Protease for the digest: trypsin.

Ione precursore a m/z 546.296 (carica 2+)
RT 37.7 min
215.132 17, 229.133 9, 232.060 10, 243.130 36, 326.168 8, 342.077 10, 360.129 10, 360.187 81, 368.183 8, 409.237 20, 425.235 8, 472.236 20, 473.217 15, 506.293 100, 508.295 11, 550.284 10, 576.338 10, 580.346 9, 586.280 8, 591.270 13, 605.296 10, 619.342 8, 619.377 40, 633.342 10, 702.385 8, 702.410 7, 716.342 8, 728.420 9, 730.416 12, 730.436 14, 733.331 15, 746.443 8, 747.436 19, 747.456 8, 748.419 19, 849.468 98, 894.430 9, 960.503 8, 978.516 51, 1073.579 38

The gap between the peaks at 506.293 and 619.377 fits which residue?
Observed difference: 113.084. Matching residue: leucine or isoleucine (L/I). Residue mass: 113.084.

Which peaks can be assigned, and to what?
409.237 (y3 +YVK); 506.293 (y4 +P); 619.377 (y5 +I); 748.419 (y6 +E); 849.468 (y7 +T); 425.235 (y7²⁺); 978.516 (y8 +E); 243.130 (b2 +IE); 473.217 (b4 +TE); 730.416 (y6-H2O); 960.503 (y8-H2O); 326.168 (b3-H2O); 360.187 (PYV internal)

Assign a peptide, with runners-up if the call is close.
- IETEIPYVK: 99%